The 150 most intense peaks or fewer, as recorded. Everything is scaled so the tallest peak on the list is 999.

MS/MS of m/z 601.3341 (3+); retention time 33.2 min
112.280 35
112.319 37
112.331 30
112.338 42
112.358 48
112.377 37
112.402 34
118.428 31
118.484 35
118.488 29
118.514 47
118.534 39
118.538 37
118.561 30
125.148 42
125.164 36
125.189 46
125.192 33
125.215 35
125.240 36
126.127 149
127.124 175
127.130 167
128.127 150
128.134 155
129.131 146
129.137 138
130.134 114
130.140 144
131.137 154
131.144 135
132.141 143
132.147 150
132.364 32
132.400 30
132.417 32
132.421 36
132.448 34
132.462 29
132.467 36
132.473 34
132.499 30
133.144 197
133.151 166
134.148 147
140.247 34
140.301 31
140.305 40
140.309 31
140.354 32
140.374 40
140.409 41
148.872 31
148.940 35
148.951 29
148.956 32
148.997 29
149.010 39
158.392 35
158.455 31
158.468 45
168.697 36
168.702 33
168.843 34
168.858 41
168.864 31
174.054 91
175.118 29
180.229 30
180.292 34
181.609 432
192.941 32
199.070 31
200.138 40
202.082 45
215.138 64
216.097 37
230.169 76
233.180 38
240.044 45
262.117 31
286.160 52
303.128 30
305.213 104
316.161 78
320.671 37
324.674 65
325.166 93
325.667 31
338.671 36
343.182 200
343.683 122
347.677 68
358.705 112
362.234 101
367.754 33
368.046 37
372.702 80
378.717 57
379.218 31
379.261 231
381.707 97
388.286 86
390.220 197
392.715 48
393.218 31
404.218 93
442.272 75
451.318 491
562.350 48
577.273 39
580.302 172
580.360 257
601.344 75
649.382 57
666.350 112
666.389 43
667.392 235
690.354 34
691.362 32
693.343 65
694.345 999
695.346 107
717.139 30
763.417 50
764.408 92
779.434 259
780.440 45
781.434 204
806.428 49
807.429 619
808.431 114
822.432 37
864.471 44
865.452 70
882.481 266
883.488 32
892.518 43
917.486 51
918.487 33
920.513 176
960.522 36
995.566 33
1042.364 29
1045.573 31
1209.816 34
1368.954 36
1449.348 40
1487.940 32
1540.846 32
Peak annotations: 451.32 is y1 | 580.36 is y2 | 667.39 is y3 | 781.43 is y4 | 882.48 is y5 | 995.57 is y6 | 362.23 is b1 | 580.30 is b2 | 694.35 is b3 | 807.43 is b4 | 920.51 is b5 | 562.35 is y2-H2O | 649.38 is y3-H2O | 763.42 is y4-H2O | 764.41 is y4-NH3 | 864.47 is y5-H2O | 865.45 is y5-NH3 | 666.35 is a3 | 779.43 is a4 | 892.52 is a5 | 202.08 is internal-NS | 215.14 is internal-LT | 216.10 is internal-TN | 303.13 is internal-TNS | 305.21 is cleaved tag | 126.13 is reporter | 127.12 is reporter | 127.13 is reporter | 128.13 is reporter | 128.13 is reporter | 129.13 is reporter | 129.14 is reporter | 130.13 is reporter | 130.14 is reporter | 131.14 is reporter | 131.14 is reporter | 132.14 is reporter | 132.15 is reporter | 133.14 is reporter | 133.15 is reporter | 134.15 is reporter | 695.35 is b3 isotope | 780.44 is a4 isotope | 808.43 is b4 isotope | 883.49 is y5 isotope
Leading candidate: (tmtpro)-GW(diox)NILTNSEK(tmtpro)
Confidence in the match: highly likely, 90%
Calculated mass: 1800.9867 Da
Mass error: -3.5 ppm
Explained intensity: 58%
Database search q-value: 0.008
Protein match: NADH-ubiquinone oxidoreductase 75 kDa subunit, mitochondrial (NDUFS1, P28331)
Location: 99-108
Species: Homo sapiens
Measured neutral mass: 1800.980 Da
Residues whose order the peaks leave open: none

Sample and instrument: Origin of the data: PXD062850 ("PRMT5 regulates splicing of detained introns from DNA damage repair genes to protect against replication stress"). The biological material was derived from Homo sapiens. Recorded for this sample: material: Merkel cell carcinoma cells. The digesting enzyme was trypsin. Acquisition: HCD on Orbitrap Eclipse.